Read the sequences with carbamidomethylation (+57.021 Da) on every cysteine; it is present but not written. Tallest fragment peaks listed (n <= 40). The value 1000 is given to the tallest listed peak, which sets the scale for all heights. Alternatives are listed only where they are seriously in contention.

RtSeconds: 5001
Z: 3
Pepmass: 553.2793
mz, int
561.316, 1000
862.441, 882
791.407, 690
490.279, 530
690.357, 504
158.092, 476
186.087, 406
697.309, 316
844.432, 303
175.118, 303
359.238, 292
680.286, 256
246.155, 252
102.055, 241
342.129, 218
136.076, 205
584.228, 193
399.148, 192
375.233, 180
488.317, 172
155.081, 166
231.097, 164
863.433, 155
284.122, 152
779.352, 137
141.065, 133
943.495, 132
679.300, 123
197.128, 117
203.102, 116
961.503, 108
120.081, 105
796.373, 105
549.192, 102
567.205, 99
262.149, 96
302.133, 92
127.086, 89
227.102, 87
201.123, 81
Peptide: NAGPEDLVATEAMLAR
Est. probability: 0.99
Modified residues: none
Precursor mass error: +1.2 ppm
Bond coverage: 11 of 15
Peak annotations: 175.118 [y(1)] | 246.155 [y(2)] | 359.238 [y(3)] | 490.279 [y(4)] | 561.316 [y(5)] | 690.357 [y(6)] | 791.407 [y(7)] | 862.441 [y(8)] | 961.503 [y(9)] | 186.087 [b(2)] | 584.228 [b(6)] | 697.309 [b(7)] | 796.373 [b(8)] | 844.432 [y(8)-H2O] | 943.495 [y(9)-H2O] | 567.205 [b(6)-NH3] | 679.300 [b(7)-H2O] | 680.286 [b(7)-NH3] | 779.352 [b(8)-NH3] | 158.092 [a(2)] | 127.086 [int. GP-CO] | 155.081 [int. GP] | 203.102 [int. TE-CO] | 227.102 [int. PE] | 231.097 [int. TE] | 284.122 [int. GPE] | 302.133 [int. ATE] | 342.129 [int. PED] | 399.148 [int. GPED] | 102.055 [imm E]

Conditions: Origin (species): Marchantia polymorpha. The study compares Marchantia polymorpha knock-down mutants of the FERONIA homolog (Mpfer-1) and the MARIS homolog (Mpmri-1) with wild-type Tak-1 and Tak-2 by transcriptomics and proteomics. It asks how these cell wall integrity components regulate defense and abscisic acid responses. Conditions of this sample: run type: fraction series; material: thallus with rhizoids; pooled conditions: Tak-1, Tak-2, Mpfer-1, Mpmri-1; extract: strong cation exchange fractionation; fraction: SCX fraction 5. The proteins had been digested by trypsin. Spectra were recorded on Q Exactive Plus using HCD fragmentation.